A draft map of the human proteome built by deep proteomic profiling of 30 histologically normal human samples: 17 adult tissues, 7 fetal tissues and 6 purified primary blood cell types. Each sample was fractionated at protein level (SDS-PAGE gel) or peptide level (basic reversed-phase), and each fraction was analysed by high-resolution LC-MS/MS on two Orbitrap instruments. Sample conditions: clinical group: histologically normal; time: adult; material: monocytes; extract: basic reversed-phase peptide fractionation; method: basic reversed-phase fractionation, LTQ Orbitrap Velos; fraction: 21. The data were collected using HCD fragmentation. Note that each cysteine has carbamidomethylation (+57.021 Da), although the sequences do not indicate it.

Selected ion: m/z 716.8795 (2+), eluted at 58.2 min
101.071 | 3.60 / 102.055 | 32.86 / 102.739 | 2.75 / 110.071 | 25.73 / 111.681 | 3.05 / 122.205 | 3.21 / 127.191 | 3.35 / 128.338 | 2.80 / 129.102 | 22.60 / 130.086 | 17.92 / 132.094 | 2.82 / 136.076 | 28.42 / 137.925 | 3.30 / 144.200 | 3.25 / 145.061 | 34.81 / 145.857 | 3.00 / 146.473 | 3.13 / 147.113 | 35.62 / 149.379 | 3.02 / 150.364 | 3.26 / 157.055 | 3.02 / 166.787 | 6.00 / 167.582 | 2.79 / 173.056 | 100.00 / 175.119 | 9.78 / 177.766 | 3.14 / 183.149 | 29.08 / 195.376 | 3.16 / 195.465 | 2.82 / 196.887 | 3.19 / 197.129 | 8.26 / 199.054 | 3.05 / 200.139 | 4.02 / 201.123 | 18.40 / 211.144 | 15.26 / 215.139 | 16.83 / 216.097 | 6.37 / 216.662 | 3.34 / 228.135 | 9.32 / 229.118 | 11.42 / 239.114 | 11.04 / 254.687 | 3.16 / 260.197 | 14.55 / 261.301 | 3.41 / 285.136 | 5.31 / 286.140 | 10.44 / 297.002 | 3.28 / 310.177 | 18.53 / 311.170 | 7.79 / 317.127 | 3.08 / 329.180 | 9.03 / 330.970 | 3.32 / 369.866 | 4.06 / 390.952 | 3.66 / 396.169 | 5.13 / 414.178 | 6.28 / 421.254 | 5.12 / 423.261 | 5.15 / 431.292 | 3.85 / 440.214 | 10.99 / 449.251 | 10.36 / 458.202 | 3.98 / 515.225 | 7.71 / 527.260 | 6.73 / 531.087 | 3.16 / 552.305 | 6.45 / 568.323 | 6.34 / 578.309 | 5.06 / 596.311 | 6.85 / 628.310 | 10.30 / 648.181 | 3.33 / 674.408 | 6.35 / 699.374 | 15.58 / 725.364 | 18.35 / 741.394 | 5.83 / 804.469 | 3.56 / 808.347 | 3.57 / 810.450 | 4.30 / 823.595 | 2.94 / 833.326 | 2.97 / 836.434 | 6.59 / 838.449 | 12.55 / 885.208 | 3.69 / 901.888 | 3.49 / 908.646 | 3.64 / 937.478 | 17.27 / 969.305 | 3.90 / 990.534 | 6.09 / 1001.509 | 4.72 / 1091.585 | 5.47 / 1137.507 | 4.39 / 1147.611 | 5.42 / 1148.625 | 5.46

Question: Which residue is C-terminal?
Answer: Lysine, K.

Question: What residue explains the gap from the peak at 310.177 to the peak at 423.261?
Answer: Peak-to-peak difference 113.084; matches leucine or isoleucine (L/I), residue mass 113.084.

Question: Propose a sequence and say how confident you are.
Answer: [Carbamyl]-ELPLTHFELYK
Match probability: 0.99

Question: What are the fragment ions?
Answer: 147.11 (y1), 310.18 (y2), 423.26 (y3), 552.31 (y4), 699.37 (y5), 836.43 (y6), 937.48 (y7), 1147.61 (y9), 173.06 (b1), 286.14 (b2), 129.10 (y1-H2O), 130.09 (y1-NH3), 145.06 (a1), 396.17 (internal HFE-H2O), 414.18 (internal HFE), 449.25 (internal PLTH), 515.23 (internal THFE), 527.26 (internal HFEL), 725.36 (internal PLTHFE), 102.06 (imm. E), 110.07 (imm. H), 136.08 (imm. Y)

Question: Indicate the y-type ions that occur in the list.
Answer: y1, y2, y3, y4, y5, y6, y7 and y9.